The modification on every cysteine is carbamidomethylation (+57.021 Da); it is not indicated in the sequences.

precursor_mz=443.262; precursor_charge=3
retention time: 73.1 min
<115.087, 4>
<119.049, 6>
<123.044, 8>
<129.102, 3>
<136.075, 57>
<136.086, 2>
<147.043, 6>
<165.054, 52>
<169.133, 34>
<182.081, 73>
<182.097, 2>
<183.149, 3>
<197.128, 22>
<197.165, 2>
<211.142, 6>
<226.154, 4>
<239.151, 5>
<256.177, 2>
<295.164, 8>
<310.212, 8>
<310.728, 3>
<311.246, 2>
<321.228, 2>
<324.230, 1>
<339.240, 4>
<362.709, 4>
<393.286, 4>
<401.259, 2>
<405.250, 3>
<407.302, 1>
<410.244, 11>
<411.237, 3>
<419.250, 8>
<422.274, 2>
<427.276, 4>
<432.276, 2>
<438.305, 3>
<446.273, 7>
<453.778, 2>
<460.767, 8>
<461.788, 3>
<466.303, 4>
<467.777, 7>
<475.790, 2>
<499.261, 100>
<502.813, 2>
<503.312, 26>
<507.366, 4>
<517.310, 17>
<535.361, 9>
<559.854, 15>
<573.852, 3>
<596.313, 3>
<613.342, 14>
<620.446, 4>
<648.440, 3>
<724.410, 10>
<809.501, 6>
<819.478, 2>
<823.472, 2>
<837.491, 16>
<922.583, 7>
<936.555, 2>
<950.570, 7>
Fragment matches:
y1 +Y	182.08
y2 +L	295.16
b2 +VR	256.18
b5 +AGD	499.26
b6 +P	596.31
b7 +K	724.41
b7^2	362.71
b8 +L	837.49
b8^2	419.25
b9^2 +P	467.78
b10^2 +V	517.31
b11^2 +L	573.85
b2-NH3	239.15
b8-H2O	819.48
b8-H2O^2	410.24
a8	809.50
int(PV-CO)	169.13
int(LP-CO)	183.15
int(PV)	197.13
int(LP)	211.14
int(PK)	226.15
int(LPV)	310.21
int(PKL)	339.24
int(KLPV)	438.31
int(PKLPV)	535.36
int(PKLPVL)	648.44
Y immonium	136.08
Peptide: VRAGDPKLPVLY
Posterior probability: 99%
Elemental formula: C62H102N16O16
Calculated monoisotopic mass: 1326.7660 Da
Bond coverage: 8 of 11
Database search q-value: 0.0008
Source protein: Acyl-coenzyme A thioesterase 8 (ACOT8, O14734)
Organism: Homo sapiens

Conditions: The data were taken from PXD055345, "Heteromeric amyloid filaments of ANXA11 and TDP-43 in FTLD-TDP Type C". The sample analysed here came from Homo sapiens. Sample details: material: prefrontal cortex, sarkosyl-insoluble filament extract; clinical group: FTLD-TDP type C; extract: sarkosyl-insoluble, chymotrypsin digest; fraction: 1. Digestion protease: chymotrypsin. MS2 spectra: HCD, acquired on Q Exactive Plus.